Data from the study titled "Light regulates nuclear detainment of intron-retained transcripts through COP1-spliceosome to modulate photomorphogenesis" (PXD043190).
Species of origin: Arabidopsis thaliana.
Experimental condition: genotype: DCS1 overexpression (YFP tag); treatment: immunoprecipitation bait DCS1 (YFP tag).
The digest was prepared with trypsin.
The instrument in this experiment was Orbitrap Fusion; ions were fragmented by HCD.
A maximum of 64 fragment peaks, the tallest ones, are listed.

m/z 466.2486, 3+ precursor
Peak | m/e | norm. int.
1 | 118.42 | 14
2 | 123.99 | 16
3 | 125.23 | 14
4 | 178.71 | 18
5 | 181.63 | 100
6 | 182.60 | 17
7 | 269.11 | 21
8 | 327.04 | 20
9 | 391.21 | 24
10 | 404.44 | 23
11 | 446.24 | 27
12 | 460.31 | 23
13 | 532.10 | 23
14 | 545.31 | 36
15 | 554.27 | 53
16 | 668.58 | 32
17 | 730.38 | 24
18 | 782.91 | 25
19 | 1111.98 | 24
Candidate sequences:
1. RSFYLGQVGNGAK [probable]
Modified residues: none
Elemental formula: C62H97N19O18
Precursor error: -1.4 ppm
Cleavages seen: 5 of 12
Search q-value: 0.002
Order taken from the database: R1-F3, G6-Q7, G9-K13
Peaks accounted for: 554.27 = b4; 545.31 = y6; 446.24 = y5; 391.21 = b3; 730.38 = y8